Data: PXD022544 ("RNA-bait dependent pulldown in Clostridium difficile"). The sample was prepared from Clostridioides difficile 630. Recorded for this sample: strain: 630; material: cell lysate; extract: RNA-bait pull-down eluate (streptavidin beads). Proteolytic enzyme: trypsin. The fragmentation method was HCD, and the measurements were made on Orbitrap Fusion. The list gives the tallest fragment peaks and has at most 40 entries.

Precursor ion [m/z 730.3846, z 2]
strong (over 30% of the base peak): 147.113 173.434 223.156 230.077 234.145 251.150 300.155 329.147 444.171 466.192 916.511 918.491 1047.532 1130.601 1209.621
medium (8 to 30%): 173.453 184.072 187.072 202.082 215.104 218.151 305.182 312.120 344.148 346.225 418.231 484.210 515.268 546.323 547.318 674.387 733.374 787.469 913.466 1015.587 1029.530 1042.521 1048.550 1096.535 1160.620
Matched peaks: 147.113 y1 +K | 234.145 y2 +S | 305.182 y3 +A | 733.374 y7 | 918.491 y9 +GK | 1047.532 y10 +E | 1160.620 y11 +L | 187.072 b2 +GE | 300.155 b3 +I | 913.466 b9 | 1029.530 y10-H2O | 515.268 y10-H2O²⁺
Candidate sequences:
#1 GEILEGKADEIASK - 0.99
Modified residues: none; Formula: C62H106N16O24; Calculated mass: 1458.7566 Da; Matched intensity: 31%; Source protein: Electron transfer flavoprotein small subunit (etfB1, Q188I4); Precursor neutral mass: 1458.755 Da